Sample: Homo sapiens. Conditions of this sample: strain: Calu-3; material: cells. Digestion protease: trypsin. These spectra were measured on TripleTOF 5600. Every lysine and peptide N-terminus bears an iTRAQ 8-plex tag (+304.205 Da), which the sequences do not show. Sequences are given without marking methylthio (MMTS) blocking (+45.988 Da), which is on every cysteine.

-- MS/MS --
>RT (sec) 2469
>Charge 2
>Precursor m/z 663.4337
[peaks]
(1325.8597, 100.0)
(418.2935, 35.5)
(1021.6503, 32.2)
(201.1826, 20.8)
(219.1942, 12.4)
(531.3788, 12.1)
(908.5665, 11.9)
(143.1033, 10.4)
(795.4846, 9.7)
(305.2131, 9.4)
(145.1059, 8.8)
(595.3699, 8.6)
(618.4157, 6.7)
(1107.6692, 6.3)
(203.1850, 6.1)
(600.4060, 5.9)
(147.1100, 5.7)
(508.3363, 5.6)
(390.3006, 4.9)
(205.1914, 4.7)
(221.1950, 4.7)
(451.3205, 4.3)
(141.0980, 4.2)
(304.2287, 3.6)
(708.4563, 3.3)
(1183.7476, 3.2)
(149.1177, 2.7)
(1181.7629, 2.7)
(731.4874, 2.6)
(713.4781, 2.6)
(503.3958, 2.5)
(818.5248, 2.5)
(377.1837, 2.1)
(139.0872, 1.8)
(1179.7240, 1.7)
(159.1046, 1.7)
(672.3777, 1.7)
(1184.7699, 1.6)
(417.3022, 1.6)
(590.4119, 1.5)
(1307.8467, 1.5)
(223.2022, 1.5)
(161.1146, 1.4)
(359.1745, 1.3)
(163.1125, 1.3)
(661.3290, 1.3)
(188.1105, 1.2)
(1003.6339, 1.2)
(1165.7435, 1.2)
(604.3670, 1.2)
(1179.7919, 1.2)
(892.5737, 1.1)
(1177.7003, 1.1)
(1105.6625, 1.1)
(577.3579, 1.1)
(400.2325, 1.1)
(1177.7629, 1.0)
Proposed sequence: LLSISGK (0.65) / LLSLSGK (0.35)
I/L variants: identical fragment masses.
Observed mass: 1324.853 Da
Peak assignments for the leading candidate:
305.2131 cleaved tag
390.3006 a1
418.2935 b1
451.3205 y1
508.3363 y2
531.3788 b2
577.3579 y3-H2O
590.4119 a3
595.3699 y3
600.4060 b3-H2O
618.4157 b3
708.4563 y4
713.4781 b4-H2O
731.4874 b4
795.4846 y5
818.5248 b5
908.5665 y6
1325.8597 precursor